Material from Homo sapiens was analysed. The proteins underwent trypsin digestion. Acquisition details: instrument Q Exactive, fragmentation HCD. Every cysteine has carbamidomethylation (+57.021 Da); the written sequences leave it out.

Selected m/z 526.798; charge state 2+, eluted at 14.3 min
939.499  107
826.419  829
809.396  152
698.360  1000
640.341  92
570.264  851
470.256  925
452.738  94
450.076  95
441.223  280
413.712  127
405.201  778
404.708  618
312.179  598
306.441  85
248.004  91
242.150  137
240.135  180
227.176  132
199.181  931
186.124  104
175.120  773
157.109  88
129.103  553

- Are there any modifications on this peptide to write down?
  No, there is none to report.

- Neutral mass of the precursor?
  1051.581 Da, the result of (m/z minus 1.00728) times 2.

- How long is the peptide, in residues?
  8 residues in total.

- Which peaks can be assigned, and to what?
  y1 +R	175.120
y2 +H	312.179
y3 +E	441.223
y4 +E	570.264
y5 +K	698.360
y6 +Q	826.419
y6++	413.712
y7 +L	939.499
y7++	470.256
b2 +LL	227.176
y1-H2O	157.109
y6-NH3	809.396
y6-H2O++	404.708
y6-NH3++	405.201
a2	199.181
int(LQ)	242.150

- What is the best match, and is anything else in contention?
  LLQKEEHR 0.99

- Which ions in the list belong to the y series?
  y1, y2, y3, y4, y5, y6 and y7.

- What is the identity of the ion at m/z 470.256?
  The signal at m/z 470.256 corresponds to y7++, namely the last 7 residues (LQKEEHR), charge 2+.

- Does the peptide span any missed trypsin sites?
  The sequence shows 1: after K4.

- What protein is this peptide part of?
  Serine/threonine-protein kinase 10 (STK10, O94804), residues 571 to 578.